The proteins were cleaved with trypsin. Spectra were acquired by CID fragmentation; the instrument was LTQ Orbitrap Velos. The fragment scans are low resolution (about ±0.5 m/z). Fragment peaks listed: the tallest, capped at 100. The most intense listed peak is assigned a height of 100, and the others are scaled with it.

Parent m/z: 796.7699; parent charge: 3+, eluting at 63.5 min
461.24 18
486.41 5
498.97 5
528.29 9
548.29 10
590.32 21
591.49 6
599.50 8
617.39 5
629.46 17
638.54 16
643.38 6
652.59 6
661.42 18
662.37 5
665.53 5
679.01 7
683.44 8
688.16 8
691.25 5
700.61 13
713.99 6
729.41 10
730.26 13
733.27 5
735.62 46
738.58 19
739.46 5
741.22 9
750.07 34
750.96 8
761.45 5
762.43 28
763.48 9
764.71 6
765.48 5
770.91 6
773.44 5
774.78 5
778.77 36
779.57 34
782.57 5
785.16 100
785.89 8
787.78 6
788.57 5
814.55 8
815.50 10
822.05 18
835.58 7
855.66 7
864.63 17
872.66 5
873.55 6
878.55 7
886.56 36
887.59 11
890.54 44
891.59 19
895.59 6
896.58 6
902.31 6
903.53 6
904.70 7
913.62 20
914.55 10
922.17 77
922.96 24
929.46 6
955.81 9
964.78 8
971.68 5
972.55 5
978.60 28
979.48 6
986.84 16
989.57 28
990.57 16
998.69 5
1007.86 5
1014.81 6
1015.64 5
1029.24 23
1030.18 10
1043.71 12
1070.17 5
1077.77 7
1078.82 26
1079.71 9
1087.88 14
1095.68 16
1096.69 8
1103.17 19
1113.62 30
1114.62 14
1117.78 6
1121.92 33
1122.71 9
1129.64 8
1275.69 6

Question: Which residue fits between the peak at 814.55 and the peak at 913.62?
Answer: The gap amounts to 99.07; the matching residue is valine (V) at residue mass 99.07.

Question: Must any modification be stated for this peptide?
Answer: No, there is none to report.

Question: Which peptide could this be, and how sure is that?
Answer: LTALNTSIVTVGTQVQTAESNIK 99%

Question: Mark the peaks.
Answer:
461.24 y4
590.32 y5
591.49 y5 iso1
629.46 y12-H2O 2+
638.54 y12 2+
643.38 y6-H2O
661.42 y6
662.37 y6 iso1
683.44 b7-H2O
700.61 b14 2+
738.58 y14 2+
750.07 b15 2+
762.43 y7
763.48 y7 iso1
814.55 b8
864.63 b17 2+
890.54 y8
891.59 y8 iso1
895.59 b9-H2O
896.58 b9-NH3
913.62 b9
914.55 b9 iso1
964.78 b19 2+
972.55 y9-NH3
989.57 y9
990.57 y9 iso1
1087.88 y21 2+
1095.68 b11-H2O
1113.62 b11
1114.62 b11 iso1
1121.92 b22 2+
1275.69 y12